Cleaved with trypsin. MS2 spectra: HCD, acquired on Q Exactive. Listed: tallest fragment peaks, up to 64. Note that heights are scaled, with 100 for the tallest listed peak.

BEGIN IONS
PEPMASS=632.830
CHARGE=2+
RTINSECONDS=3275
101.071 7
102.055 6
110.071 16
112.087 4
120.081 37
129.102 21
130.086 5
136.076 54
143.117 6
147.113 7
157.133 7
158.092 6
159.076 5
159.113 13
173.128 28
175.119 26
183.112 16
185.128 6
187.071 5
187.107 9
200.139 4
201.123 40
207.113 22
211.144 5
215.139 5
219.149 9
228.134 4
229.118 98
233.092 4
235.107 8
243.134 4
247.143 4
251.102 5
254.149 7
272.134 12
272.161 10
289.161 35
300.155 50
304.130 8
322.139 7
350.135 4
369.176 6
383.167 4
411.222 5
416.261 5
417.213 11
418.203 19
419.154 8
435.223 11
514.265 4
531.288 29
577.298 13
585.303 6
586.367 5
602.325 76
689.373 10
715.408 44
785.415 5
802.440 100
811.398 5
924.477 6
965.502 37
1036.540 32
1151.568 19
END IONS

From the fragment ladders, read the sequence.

For precursor m/z 632.830 and charge 2+: neutral mass 1263.645 Da.

Start at 19.018 (water plus a proton) and follow the y series from the C-terminus:
y1 175.119: +156.101 = R
y2 289.161: +114.042 = N
y3 418.203: +129.042 = E
y4 531.288: +113.085 = L/I
y5 602.325: +71.037 = A
y6 715.408: +113.083 = L/I
y7 802.440: +87.032 = S
y8 965.502: +163.062 = Y
y9 1036.540: +71.038 = A
y10 1151.568: +115.028 = D
The last y ion falls 113.08 short of MH+, which corresponds to L/I

Start at 1.007 (a proton) and follow the b series from the N-terminus:
b2 229.118: +228.111 = possibly D + L/I, or E + V, or M + P
b3 300.155: +71.037 = A

The peptide LDAYSIALENR is the match, with a theoretical mass of 1263.646 Da. Note that the steps do not separate L from I.

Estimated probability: 99%
Fragment annotation:
102.055: E immonium
112.087: R-NH3 immonium
136.076: Y immonium
157.133: internal-IA-CO
158.092: y1-NH3
159.076: internal-DA-CO
175.119: y1
185.128: internal-IA
187.071: internal-DA
201.123: a2
207.113: internal-AY-CO
215.139: internal-LE-CO
229.118: b2
233.092: internal-YS-H2O
235.107: internal-AY
243.134: internal-LE
251.102: internal-YS
272.134: y2-NH3
272.161: a3
289.161: y2
300.155: b3
304.130: internal-AYS-H2O
322.139: internal-AYS
350.135: internal-DAY
418.203: y3
435.223: internal-AYSI
514.265: y4-NH3
531.288: y4
585.303: y5-NH3
602.325: y5
715.408: y6
785.415: y7-NH3
802.440: y7
965.502: y8
1036.540: y9
1151.568: y10